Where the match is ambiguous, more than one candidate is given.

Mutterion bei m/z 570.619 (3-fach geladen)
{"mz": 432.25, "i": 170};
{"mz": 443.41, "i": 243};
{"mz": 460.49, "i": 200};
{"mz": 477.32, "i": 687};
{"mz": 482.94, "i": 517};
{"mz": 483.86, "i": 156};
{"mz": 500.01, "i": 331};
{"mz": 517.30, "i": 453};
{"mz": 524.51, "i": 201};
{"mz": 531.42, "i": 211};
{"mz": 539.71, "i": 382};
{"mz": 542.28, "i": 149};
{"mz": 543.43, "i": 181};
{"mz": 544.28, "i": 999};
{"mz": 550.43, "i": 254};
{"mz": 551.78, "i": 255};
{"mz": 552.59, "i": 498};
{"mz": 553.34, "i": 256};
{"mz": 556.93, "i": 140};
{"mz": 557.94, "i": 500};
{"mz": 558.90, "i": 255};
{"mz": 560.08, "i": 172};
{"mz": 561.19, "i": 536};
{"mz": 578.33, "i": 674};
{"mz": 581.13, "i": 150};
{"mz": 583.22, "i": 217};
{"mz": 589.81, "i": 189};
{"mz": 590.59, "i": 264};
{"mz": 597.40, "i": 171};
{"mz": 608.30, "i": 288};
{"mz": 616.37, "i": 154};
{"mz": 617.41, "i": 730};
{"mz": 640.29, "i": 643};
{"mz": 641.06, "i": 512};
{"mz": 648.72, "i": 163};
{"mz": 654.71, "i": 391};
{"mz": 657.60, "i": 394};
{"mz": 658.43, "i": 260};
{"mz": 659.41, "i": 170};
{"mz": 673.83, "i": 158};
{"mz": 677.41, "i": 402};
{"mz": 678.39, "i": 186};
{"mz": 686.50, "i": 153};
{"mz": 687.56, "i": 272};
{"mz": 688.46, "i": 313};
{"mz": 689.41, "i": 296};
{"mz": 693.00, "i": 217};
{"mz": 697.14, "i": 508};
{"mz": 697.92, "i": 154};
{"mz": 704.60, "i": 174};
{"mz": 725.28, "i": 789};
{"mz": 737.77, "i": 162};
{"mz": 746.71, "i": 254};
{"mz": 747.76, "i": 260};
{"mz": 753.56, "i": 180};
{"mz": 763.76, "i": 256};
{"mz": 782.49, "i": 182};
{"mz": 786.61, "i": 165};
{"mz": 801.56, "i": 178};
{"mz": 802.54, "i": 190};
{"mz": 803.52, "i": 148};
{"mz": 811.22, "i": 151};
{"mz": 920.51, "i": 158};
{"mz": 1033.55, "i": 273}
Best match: KMDSLVMDLVTGSDAK, 0.90
Modified residues: none | Theoretical neutral mass: 1708.8376 Da | Cleavages seen: 4 of 15 | Measured neutral mass: 1708.835 Da
Interpreted peaks:
617.41: b11 2+
477.32: y5
578.33: y6
517.30: b9 2+
677.41: y7
1033.55: b9
678.39: y7 isotope
782.49: b15 2+ or y15-H2O 2+
920.51: b8

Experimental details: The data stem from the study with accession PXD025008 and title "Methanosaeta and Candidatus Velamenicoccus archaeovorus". Conditions of this sample: run type: fraction series; organism: Methanosaeta and Candidatus Velamenicoccus archaeovorus (enrichment culture); material: cells; medium: methanogenic medium with limonene as carbon source; fraction: gel slice 10. Protease for the digest: trypsin. Spectra from LTQ Orbitrap Velos, fragmentation method CID. Fragment m/z values are accurate only to about 0.5.